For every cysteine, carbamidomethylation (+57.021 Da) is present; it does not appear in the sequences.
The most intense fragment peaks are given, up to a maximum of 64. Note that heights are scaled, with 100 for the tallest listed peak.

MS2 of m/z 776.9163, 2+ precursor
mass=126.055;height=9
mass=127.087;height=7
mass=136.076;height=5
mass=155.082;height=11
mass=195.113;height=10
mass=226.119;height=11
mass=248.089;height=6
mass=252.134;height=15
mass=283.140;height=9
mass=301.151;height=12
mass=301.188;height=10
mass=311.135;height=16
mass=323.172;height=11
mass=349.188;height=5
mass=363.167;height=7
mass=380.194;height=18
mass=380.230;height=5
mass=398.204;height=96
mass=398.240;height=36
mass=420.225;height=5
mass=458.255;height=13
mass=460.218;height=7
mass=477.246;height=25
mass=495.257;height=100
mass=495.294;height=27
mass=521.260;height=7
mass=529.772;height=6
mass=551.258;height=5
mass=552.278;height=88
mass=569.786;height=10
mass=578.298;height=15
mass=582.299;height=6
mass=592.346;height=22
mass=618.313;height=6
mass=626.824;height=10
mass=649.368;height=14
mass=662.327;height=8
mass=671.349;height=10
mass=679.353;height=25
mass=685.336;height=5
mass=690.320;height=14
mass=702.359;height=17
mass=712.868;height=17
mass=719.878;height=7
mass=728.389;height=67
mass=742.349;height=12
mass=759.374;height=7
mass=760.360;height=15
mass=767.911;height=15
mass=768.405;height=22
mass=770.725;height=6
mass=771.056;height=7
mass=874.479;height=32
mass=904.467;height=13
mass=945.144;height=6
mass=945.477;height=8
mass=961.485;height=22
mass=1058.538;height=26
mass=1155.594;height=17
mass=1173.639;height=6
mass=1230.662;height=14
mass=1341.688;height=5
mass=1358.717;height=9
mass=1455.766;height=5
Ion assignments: 728.389 = y15 2+, 398.240 = y4, 874.479 = y9, 495.294 = y5, 1058.538 = b11, 477.246 = int PQGPP, 679.353 = b7, 961.485 = b10, 592.346 = y6, 768.405 = parent-NH3 2+, 380.194 = b4, 1155.594 = b12, 767.911 = parent-H2O 2+, 578.298 = b12 2+, 252.134 = int GPP, 1230.662 = y13, 649.368 = y7, 904.467 = b9, 323.172 = b3, 226.119 = int PQ, 155.082 = int GP, 569.786 = b12-NH3 2+, 195.113 = b2, 301.188 = y3, 671.349 = y14-NH3 2+, 626.824 = b13 2+, 283.140 = int PQG, 1358.717 = y14, 662.327 = b7-NH3, 363.167 = b4-NH3, 127.087 = int GP-CO, 759.374 = b8-NH3, 719.878 = y15-NH3 2+, 521.260 = b11-NH3 2+, 582.299 = int PQGGNK, 618.313 = b13-NH3 2+, 529.772 = b11 2+, 1173.639 = y12, 380.230 = y4-H2O, 551.258 = b6, 1455.766 = y15, 349.188 = int GPPP, 1341.688 = y14-NH3
Likeliest peptide: PPQGGNKPQGPPPPGK, high
PTMs: none | Formula: C69H109N21O20 | Theoretical neutral mass: 1551.8158 Da | Explained intensity: 57%

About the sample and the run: The sample material stems from Homo sapiens. Recorded for this sample: material: stimulated saliva; extract: LysC and trypsin digest; method: nano-LC C18 reversed phase, Q Exactive HF, top12 DDA HCD. Fragmentation was done with HCD.